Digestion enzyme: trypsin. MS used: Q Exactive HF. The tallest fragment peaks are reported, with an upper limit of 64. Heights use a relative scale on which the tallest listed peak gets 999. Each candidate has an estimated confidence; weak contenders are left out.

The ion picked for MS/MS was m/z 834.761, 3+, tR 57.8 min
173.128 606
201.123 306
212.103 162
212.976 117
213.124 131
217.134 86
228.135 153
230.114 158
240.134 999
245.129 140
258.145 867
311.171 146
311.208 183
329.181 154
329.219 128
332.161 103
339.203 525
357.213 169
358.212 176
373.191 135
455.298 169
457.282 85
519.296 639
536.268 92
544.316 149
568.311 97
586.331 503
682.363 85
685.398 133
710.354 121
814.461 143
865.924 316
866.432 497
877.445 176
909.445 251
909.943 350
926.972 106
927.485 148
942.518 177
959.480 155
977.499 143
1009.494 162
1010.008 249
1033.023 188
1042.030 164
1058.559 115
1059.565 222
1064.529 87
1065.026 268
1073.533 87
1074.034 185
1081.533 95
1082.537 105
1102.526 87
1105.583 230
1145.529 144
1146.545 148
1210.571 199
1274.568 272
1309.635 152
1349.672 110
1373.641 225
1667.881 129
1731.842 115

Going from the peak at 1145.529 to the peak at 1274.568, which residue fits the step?
The spacing comes out at 129.039. That corresponds to glutamate (E), residue mass 129.043.

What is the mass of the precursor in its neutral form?
Neutral mass = 3 × (m/z − 1.00728) = 2501.261 Da.

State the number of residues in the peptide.
Length: 22 residues.

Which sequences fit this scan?
GVTVQTVSPFLVETNM[+15.9949]TYPM[+15.9949]KK
Confidence: 99%
Close rivals: nothing close

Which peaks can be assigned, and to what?
y4 519.296; y5 682.363; y9 1145.529; y10 1274.568; y11 1373.641; y14(2+) 865.924; y15(2+) 909.445; y17(2+) 1009.494; y18(2+) 1073.533; b3 258.145; b4 357.213; b6 586.331; b7 685.398; y4-CH4SO 455.298; y9-CH4SO 1081.533; y10-CH4SO 1210.571; y15-CH4SO(2+) 877.445; y17-CH4SO(2+) 977.499; y18-H2O(2+) 1064.529; y18-NH3(2+) 1065.026; b3-H2O 240.134; b4-H2O 339.203; b6-H2O 568.311; a4 329.219; int(VT-CO) 173.128; int(VT) 201.123; int(QT-H2O) 212.103; int(PF-CO) 217.134; int(VQ) 228.135; int(QT) 230.114; int(PF) 245.129; int(TVQ-H2O) 311.171; int(TVQ) 329.181; int(SPF) 332.161; int(PFL) 358.212; int(PM[+15.9949]K) 373.191; int(PFLV) 457.282; y14(2+) M+1 866.432; y15(2+) M+1 909.943; y18(2+) M+1 1074.034; y9-CH4SO M+1 1082.537

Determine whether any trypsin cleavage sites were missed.
Yes; the enzyme missed 1, after K21.

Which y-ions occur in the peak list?
y4, y5, y9, y10, y11, y14, y15, y17 and y18.